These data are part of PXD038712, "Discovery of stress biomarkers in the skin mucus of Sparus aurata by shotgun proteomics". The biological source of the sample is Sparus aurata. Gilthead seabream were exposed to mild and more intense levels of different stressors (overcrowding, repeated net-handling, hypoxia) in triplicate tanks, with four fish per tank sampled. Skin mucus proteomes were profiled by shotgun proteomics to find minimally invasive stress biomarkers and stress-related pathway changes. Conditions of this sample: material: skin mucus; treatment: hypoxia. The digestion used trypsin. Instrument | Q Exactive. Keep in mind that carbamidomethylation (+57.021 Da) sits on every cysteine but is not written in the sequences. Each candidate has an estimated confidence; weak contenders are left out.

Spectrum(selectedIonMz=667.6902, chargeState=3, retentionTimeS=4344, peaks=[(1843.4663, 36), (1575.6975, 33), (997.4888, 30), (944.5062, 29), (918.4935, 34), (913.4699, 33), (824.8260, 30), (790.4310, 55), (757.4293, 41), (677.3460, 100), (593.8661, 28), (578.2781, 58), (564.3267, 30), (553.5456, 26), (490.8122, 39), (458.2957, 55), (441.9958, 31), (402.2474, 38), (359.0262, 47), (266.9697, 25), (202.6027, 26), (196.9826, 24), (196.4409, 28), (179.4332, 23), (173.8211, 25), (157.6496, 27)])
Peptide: IAEIRTDNLGQIVSTQDK
Confidence in the match: 0.90
Mods: none; Mass error: -2.5 ppm; Intensity explained: 33%; Source protein: dipeptidyl-peptidase IV (DPP9, A0A671VDL2); Observed mass: 2000.049 Da
Fragment assignments: y5 = 578.2781, y6 = 677.3460, y7 = 790.4310, b8 = 913.4699, y8 = 918.4935, y17^2+ = 944.5062